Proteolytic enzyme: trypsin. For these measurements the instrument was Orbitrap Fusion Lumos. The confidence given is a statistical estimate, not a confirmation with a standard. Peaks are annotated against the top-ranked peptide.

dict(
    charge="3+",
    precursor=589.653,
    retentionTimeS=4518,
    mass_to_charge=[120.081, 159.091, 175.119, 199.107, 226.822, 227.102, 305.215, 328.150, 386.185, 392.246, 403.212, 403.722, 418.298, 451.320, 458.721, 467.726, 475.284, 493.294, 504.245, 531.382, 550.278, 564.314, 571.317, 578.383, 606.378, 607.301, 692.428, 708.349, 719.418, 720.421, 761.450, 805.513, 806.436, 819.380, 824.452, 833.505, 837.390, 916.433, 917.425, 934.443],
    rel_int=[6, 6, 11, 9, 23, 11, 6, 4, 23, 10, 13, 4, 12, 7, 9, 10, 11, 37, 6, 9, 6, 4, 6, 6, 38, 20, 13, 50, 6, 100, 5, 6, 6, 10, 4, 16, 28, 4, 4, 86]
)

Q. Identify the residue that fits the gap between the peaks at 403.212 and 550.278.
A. A residue mass of 147.068, that of phenylalanine (F), matches the observed gap of 147.066.

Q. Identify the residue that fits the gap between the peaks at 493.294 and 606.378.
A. Measured gap 113.084 versus residue mass 113.084: a match to leucine or isoleucine (L/I).

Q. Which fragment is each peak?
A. imm F (120.08), y(1) (175.12), internal-PE-CO (199.11), internal-PE (227.10), intact tag (305.22), internal-PET (328.15), y(3)-NH3 (386.19), b(1) (392.25), y(3) (403.21), y(8)-H2O++ (458.72), y(8)++ (467.73), b(2)-H2O (475.28), b(2) (493.29), y(4) (550.28), a(3) (578.38), b(3) (606.38), y(5) (607.30), a(4) (692.43), y(6) (708.35), b(4) (720.42), a(5) (805.51), y(7)-H2O (819.38), b(5) (833.51), y(7) (837.39), y(8)-H2O (916.43), y(8)-NH3 (917.43), y(8) (934.44)

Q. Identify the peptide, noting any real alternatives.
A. (tmtpro)-STLNLPETGFPMR
Chance of being right: 99%

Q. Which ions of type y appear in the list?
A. y1, y3, y4, y5, y6, y7 and y8.

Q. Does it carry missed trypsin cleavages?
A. Zero.

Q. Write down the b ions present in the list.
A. b1, b2, b3, b4 and b5.